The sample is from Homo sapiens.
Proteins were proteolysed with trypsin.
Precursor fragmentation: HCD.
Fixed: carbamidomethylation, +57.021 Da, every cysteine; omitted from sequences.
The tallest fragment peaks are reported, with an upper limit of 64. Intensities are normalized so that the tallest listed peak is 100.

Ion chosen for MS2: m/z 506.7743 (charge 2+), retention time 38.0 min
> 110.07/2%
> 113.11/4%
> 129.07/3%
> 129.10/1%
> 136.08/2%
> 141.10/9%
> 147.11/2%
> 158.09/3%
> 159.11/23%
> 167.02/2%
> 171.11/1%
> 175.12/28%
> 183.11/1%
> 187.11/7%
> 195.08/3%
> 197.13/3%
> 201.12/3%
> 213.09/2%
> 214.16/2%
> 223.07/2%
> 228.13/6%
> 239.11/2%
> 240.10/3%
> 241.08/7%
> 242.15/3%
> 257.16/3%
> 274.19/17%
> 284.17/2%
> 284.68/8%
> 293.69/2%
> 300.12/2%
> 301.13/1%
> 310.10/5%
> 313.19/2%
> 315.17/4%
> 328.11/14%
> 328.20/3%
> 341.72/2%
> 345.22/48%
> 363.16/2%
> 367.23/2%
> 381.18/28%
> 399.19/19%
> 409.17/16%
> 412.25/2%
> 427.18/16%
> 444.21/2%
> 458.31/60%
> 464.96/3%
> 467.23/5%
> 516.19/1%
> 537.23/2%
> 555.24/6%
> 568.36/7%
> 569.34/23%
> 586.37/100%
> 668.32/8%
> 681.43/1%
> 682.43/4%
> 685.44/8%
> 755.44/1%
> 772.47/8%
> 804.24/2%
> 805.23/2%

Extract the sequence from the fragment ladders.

A neutral mass of 1011.534 Da follows from the precursor at m/z 506.7743 with charge 2+.

y-ion series, C-terminus onward, starting at 19.018 (water plus a proton):
y1 175.12: +156.10 = R
y2 274.19: +99.07 = V
y3 345.22: +71.03 = A
y4 458.31: +113.09 = L/I
y5 586.37: +128.06 = Q
y6 685.44: +99.07 = V
y7 772.47: +87.03 = S
Whole peptide (MH+) minus the last y ion: 240.07 = a gap of unknown composition

Stepping through the b ions from the N-terminus, beginning from a proton (1.007):
b? 241.08: +240.07 = a gap of unknown composition
b? 328.11: +87.03 = S
b? 427.18: +99.07 = V
b? 555.24: +128.06 = Q
b? 668.32: +113.08 = L/I
Difference between MH+ less water and the last b ion: 326.21 = a gap of unknown composition

Putting the steps together: [240.07 Da]SVQLAVR. This is not a full sequence. Leu and Ile weigh the same, so both are written L.

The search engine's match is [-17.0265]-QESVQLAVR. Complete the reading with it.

240.07: [-17.0265]-QE, 240.075 by calculation
Whole peptide: calculated 1011.535 Da, measured 1011.534.

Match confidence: 99%
Peak identities:
y1: 175.12
y2: 274.19
y3: 345.22
y4: 458.31
y5: 586.37
y5^2+: 293.69
y6: 685.44
y7: 772.47
b2: 241.08
b3: 328.11
b4: 427.18
b5: 555.24
b6: 668.32
y1-17: 158.09
y2-17: 257.16
y3-17: 328.20
y5-17: 569.34
y7-17: 755.44
b2-18: 223.07
b3-18: 310.10
b4-18: 409.17
b5-18: 537.23
a2: 213.09
a3: 300.12
a4: 399.19
int(SV-28): 159.11
int(AV): 171.11
int(SV): 187.11
int(QL-28): 214.16
int(VQ): 228.13
int(QL): 242.15
int(QLA): 313.19
int(SVQ): 315.17
int(VQLA): 412.25
int(ESVQ): 444.21